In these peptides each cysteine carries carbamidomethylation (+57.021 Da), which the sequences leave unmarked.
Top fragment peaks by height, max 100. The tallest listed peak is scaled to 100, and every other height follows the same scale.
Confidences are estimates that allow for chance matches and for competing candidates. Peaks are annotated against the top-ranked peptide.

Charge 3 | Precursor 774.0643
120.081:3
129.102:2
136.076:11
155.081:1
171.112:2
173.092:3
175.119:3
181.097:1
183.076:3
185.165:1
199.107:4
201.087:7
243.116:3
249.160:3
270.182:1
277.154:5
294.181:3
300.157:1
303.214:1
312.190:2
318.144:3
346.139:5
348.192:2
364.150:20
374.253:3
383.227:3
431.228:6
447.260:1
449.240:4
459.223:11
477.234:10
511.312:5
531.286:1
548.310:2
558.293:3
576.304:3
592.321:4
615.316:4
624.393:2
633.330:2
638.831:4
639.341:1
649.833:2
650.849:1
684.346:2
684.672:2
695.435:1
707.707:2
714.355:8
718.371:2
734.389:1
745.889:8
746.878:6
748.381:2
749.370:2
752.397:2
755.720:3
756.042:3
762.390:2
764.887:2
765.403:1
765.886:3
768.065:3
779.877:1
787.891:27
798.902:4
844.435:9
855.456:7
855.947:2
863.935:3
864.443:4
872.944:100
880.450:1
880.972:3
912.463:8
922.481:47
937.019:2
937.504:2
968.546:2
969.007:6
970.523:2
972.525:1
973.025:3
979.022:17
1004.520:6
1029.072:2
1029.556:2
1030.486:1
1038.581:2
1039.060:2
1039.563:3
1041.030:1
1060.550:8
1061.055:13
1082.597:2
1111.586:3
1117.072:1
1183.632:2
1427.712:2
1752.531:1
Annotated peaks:
872.944 → y15(2+)
922.481 → y16(2+)
787.891 → y13(2+)
364.150 → b3
979.022 → y17(2+)
1061.055 → y18(2+) isotope
136.076 → immonium Y
459.223 → b4-H2O
477.234 → b4
844.435 → y14(2+)
714.355 → y12(2+)
1060.550 → y18(2+)
855.456 → y7
201.087 → b2
1004.520 → b9-H2O
346.139 → b3-H2O
511.312 → y4
277.154 → internal YL
615.316 → b6-H2O
864.443 → y15-NH3(2+)
592.321 → y10(2+)
449.240 → a4
576.304 → b5
173.092 → a2
558.293 → b5-H2O
374.253 → y3
249.160 → internal YL-CO
175.119 → y1
183.076 → b2-H2O
863.935 → y15-H2O(2+)
120.081 → immonium F
768.065 → parent-H2O(3+)
649.833 → y11(2+)
171.112 → internal GL
633.330 → b6
548.310 → a5
1427.712 → y12
624.393 → y5
1183.632 → y10
348.192 → internal AYL
1082.597 → y9
968.546 → y8
270.182 → internal LVG
695.435 → y6
303.214 → y2
447.260 → internal AYLV
Ranking:
* EAYLVGLFEDTNLCAIHAKR [99%]
Mods: only the fixed ones
Elemental formula: C103H162N28O31S
Monoisotopic mass: 2319.1682 Da
Error: +1.3 ppm
Explained intensity: 74%
Cleavages seen: 18 of 19
Neutral mass: 2319.171 Da
Order taken from the database: E1-A2

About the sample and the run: Sample conditions: run type: standard. Precursors were fragmented using HCD. These are synthetic peptides, not a digest.